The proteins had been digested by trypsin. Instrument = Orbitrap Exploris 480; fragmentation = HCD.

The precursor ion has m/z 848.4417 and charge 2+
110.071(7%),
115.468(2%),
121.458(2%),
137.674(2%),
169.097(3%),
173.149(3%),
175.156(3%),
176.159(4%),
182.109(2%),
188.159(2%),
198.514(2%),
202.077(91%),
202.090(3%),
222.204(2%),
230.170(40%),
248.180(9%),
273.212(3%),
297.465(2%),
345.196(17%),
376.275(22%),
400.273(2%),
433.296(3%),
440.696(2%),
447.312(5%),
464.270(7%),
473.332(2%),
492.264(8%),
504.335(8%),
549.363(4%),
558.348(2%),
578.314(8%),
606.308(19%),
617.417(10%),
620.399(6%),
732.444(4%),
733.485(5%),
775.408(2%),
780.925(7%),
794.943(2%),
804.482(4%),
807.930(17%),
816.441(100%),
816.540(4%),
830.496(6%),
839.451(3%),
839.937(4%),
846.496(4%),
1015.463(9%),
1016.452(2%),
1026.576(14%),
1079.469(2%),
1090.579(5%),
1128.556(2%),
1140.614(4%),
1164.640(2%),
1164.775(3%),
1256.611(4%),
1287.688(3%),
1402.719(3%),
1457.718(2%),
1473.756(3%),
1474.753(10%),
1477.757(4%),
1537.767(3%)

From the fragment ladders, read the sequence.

The precursor ion (m/z 848.4417, charge 2+) has a neutral mass of 1694.869 Da.

From a start of water plus a proton (19.018), the y ions read from the C-terminal end:
y1 376.275: +357.257 = K(+229.16)
y2 504.335: +128.060 = Q
y3 617.417: +113.082 = L/I
y4 732.444: +115.027 = D
y5 846.496: +114.052 = N
y7 1090.579: +244.083 = possibly D + E, or M(+15.99) + P
The gap from the last y ion to the whole peptide (MH+) is 605.30, which corresponds to a gap, left open

Reading the b ions from the N-terminus, with a proton (1.007) as the start:
b1 345.196: +344.189 = D with the terminal +229.16
b2 492.264: +147.068 = F
b3 606.308: +114.044 = N
b(n) 1079.469: +473.161 = a gap, left open
The last b ion falls 598.40 short of MH+ minus water, which corresponds to a gap, left open

From these steps alone: [TMT6plex]-DFN<gap 244.083>NDLQK[TMT6plex]. Leu and Ile weigh the same, so both are written L.

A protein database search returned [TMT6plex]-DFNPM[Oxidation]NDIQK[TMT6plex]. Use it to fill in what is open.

PM[Oxidation] weighs 244.088, for the gap of 244.083.
Whole peptide: calculated 1694.870 Da, measured 1694.869.

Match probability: 0.99
Assignments: 230.170 (cleaved tag), 345.196 (b1), 376.275 (y1), 464.270 (a2), 492.264 (b2), 504.335 (y2), 578.314 (a3), 606.308 (b3), 617.417 (y3), 732.444 (y4), 816.441 (p-CH4SO 2+), 839.937 (p-NH3 2+), 846.496 (y5), 1015.463 (b7-CH4SO), 1026.576 (y7-CH4SO), 1079.469 (b7), 1090.579 (y7), 1128.556 (b8-CH4SO), 1140.614 (y8-CH4SO), 1256.611 (b9-CH4SO), 1287.688 (y9-CH4SO)